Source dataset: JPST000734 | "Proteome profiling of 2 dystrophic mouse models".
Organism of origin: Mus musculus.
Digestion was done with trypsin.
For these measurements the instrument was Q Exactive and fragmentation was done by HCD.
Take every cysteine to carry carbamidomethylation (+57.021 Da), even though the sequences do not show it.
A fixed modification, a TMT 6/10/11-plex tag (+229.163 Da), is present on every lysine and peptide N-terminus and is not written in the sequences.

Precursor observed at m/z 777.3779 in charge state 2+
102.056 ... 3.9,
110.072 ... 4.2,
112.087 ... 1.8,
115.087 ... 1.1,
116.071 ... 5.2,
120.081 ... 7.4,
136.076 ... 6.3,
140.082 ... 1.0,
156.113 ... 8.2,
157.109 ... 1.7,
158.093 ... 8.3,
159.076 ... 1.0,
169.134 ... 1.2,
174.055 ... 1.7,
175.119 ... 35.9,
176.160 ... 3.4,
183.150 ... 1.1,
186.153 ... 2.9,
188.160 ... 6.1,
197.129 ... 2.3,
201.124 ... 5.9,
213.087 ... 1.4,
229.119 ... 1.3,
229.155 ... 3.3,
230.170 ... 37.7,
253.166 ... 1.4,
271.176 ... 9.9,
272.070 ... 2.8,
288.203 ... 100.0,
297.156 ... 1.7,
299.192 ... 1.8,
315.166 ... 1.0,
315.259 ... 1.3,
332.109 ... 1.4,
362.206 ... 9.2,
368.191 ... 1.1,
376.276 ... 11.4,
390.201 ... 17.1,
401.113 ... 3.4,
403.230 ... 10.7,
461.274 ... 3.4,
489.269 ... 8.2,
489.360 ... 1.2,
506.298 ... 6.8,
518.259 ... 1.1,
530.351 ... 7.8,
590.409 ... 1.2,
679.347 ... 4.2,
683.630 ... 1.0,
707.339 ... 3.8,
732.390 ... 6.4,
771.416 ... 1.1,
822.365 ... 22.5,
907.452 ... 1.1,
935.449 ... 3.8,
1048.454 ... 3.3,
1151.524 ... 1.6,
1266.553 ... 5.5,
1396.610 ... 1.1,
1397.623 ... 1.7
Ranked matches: {"CVW(+31.99)DLTDDLR": 0.90}
Chemical formula: C63[13C]4H105N16[15N]O23S | Calculated mass: 1552.7394 Da | Precursor mass error: +1.2 ppm | Explained intensity: 74% | Measured neutral mass: 1552.741 Da | Order not shown by the fragments: none
What each peak is: y1+ +R (175.119), y2+ +L (288.203), y3+ +D (403.230), y4+ +D (518.259), y6+ +LT (732.390), b1+ +C (390.201), b2+ +V (489.269), b3+ +W(+31.99) (707.339), b4+ +D (822.365), b5+ +L (935.449), b7+ +TD (1151.524), b8+ +D (1266.553), y1-H2O+ (157.109), y1-NH3+ (158.093), y2-NH3+ (271.176), y8-NH3+ (1048.454), a1+ (362.206), a2+ (461.274), a3+ (679.347), a5+ (907.452), internal-DL-CO (201.124), internal-DL (229.119), internal-TDD (332.109), imm R-NH3 (112.087), intact tag (230.170)